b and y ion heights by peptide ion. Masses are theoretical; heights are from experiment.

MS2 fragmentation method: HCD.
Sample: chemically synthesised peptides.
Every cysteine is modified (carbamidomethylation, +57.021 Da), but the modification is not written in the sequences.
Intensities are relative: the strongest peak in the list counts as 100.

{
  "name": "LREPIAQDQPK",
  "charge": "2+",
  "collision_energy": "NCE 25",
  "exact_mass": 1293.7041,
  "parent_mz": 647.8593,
  "msms": [[147.1128, 5, "y1"], [244.1656, 100, "y2"], [270.1924, 8, "b2"], [372.2242, 41, "y3"], [399.2350, 16, "b3"], [462.2509, 3, "b8^2"], [487.2511, 8, "y4"], [526.2802, 5, "b9^2"], [591.3173, 3, "y10^2"], [609.3719, 14, "b5"], [615.3097, 5, "y5"], [680.4090, 14, "b6"], [686.3468, 11, "y6"], [808.4676, 14, "b7"], [896.4836, 16, "y8"], [923.4945, 78, "b8"], [1025.5262, 11, "y9"], [1051.5531, 92, "b9"]]
}

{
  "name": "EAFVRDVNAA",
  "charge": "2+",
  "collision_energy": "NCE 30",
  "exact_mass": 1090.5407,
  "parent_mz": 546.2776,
  "msms": [[161.0921, 100, "y2"], [201.0870, 70, "b2"], [275.1350, 17, "y3"], [348.1554, 23, "b3"], [501.7538, 22, "b9^2"], [645.3315, 42, "y6"], [718.3519, 25, "b6"], [744.3999, 56, "y7"], [891.4683, 75, "y8"], [931.4632, 97, "b8"]]
}

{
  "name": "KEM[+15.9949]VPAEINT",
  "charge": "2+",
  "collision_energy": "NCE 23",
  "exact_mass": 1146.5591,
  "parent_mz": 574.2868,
  "msms": [[120.0655, 14, "y1"], [234.1084, 50, "y2"], [258.1448, 1, "b2"], [301.1544, 1, "b5^2"], [347.1925, 9, "y3"], [401.1942, 13, "b7^2"], [405.1802, 4, "b3"], [457.7362, 11, "b8^2"], [504.2487, 51, "b4"], [514.7577, 14, "b9^2"], [601.3014, 2, "b5"], [644.3250, 31, "y6"], [672.3385, 10, "b6"], [743.3934, 2, "y7"], [801.3811, 83, "b7"], [914.4652, 100, "b8"], [1028.5081, 14, "b9"]]
}

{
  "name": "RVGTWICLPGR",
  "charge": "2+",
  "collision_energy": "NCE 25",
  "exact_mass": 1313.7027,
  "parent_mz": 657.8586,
  "msms": [[175.1190, 41, "y1"], [329.1932, 27, "y3"], [414.2459, 7, "b4"], [437.2236, 9, "b7^2"], [442.2773, 8, "y4"], [600.3253, 8, "b5"], [602.3079, 10, "y5"], [713.4093, 18, "b6"], [873.4399, 22, "b7"], [901.4713, 11, "y7"], [986.5240, 100, "b8"], [1059.5404, 16, "y9"], [1140.5983, 30, "b10"], [1158.6088, 54, "y10"]]
}

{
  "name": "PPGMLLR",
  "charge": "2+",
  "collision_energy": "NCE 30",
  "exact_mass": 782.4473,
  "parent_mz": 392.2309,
  "msms": [[175.1190, 8, "y1"], [195.1128, 1, "b2"], [288.2030, 3, "y2"], [343.7045, 56, "y6^2"], [401.2871, 5, "y3"], [496.2588, 2, "b5"], [532.3276, 8, "y4"], [589.3490, 43, "y5"], [686.4018, 100, "y6"]]
}

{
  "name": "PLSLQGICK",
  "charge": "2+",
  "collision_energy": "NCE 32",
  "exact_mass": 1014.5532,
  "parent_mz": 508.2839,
  "msms": [[147.1128, 8, "y1"], [211.1441, 32, "b2"], [298.1761, 15, "b3"], [307.1435, 41, "y2"], [411.2602, 3, "b4"], [420.2275, 5, "y3"], [477.2490, 26, "y4"], [539.3188, 3, "b5"], [596.3402, 3, "b6"], [605.3076, 13, "y5"], [709.4243, 2, "b7"], [718.3916, 15, "y6"], [805.4236, 100, "y7"], [918.5077, 51, "y8"]]
}

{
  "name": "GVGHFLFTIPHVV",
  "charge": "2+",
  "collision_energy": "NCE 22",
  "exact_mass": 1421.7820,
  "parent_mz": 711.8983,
  "msms": [[217.1547, 2, "y2"], [351.1775, 15, "b4"], [354.2136, 3, "y3"], [451.2664, 66, "y4"], [535.2951, 2, "b10^2"], [564.3504, 9, "y5"], [603.8246, 57, "b11^2"], [605.3426, 7, "y10^2"], [611.3300, 14, "b6"], [633.8533, 17, "y11^2"], [653.3588, 100, "b12^2"], [665.3981, 8, "y6"], [683.3875, 4, "y12^2"], [758.3984, 9, "b7"], [812.4665, 12, "y7"], [859.4461, 8, "b8"], [925.5505, 13, "y8"], [972.5302, 42, "b9"], [1069.5829, 3, "b10"], [1072.6190, 11, "y9"]]
}